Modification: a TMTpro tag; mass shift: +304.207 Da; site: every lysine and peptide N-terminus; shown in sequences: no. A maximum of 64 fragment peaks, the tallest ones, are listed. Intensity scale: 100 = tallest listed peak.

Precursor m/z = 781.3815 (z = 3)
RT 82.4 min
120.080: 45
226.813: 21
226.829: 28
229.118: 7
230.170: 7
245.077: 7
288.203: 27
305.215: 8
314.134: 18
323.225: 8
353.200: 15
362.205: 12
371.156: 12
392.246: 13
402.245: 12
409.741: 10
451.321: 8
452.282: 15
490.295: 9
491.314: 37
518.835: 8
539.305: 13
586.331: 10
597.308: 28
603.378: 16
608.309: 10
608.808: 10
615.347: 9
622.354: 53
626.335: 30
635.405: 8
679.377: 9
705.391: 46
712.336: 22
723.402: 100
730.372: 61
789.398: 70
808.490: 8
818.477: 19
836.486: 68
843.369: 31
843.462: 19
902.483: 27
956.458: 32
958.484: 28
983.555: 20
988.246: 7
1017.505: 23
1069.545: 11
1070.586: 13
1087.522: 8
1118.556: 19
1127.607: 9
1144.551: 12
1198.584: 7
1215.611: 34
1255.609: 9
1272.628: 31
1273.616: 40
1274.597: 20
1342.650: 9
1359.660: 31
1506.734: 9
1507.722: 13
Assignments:
120.080  F immonium
288.203  y2+
305.215  whole tag
452.282  b1+
597.308  y5+
615.347  b2+
712.336  y6+
730.372  b3+
843.369  y7+
843.462  b4+
956.458  y8+
958.484  b5+
1069.545  y9+
1087.522  b6+
1144.551  b7+
1198.584  y10+
1255.609  y11+
Leading candidate: FYDIDEGEILMDGHDLR [almost certain]
Precursor mass error: +0.2 ppm; Share of listed intensity explained: 27%; Cleavages seen: 13 of 16; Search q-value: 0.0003; Observed mass: 2341.123 Da; Order not shown by the fragments: G13-D15, L16-R17
Probable second peptide in the scan: SVMTLFSGPTDIYSHQVR [z=3] - y3+ 402.245, b2+ 491.314, y4+ 539.305, b3+ 622.354, y5+ 626.335, b4+ 723.402, y6+ 789.398, b5+ 836.486, y7+ 902.483, b6+ 983.555, y8+ 1017.505, b7+ 1070.586, y9+ 1118.556, b8+ 1127.607, y10+ 1215.611, y11+ 1272.628, y12+ 1359.660, y13+ 1506.734

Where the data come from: Digestion of the proteins employed trypsin. MS used: Orbitrap Fusion Lumos.